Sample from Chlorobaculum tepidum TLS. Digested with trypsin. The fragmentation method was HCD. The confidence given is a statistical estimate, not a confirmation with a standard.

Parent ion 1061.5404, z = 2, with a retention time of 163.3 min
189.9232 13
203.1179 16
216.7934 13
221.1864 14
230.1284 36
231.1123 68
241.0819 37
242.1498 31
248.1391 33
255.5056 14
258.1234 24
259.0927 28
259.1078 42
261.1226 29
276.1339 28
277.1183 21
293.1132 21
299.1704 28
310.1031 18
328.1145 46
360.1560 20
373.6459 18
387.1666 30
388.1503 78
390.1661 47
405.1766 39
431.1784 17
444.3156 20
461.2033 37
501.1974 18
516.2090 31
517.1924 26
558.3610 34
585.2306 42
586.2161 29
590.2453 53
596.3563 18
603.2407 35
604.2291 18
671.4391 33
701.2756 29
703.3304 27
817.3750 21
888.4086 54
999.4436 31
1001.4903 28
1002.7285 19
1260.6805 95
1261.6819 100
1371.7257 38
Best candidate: QFEESIQPYEAELNAIIK (90%)
Chemical formula: C96H148N22O32
Calculated monoisotopic mass: 2121.0630 Da
Precursor error: +1.5 ppm
Bonds covered: 6 of 17
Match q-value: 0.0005
Observed mass: 2121.066 Da
Stretches of unproven order: Q1-F2, E4-Q7, P8-E12, A15-K18
Assigned peaks:
248.1391 a2
258.1234 b2-H2O
259.1078 b2-NH3
276.1339 b2
299.1704 internal LNA
387.1666 b3-H2O
388.1503 b3-NH3
390.1661 internal PYE
405.1766 b3
444.3156 y4
461.2033 internal PYEA
516.2090 b4-H2O
517.1924 b4-NH3
558.3610 y5
590.2453 internal PYEAE
603.2407 b5-H2O
604.2291 b5-NH3
671.4391 y6
703.3304 internal PYEAEL
1260.6805 y11
1261.6819 y11 isotope
1371.7257 y12-NH3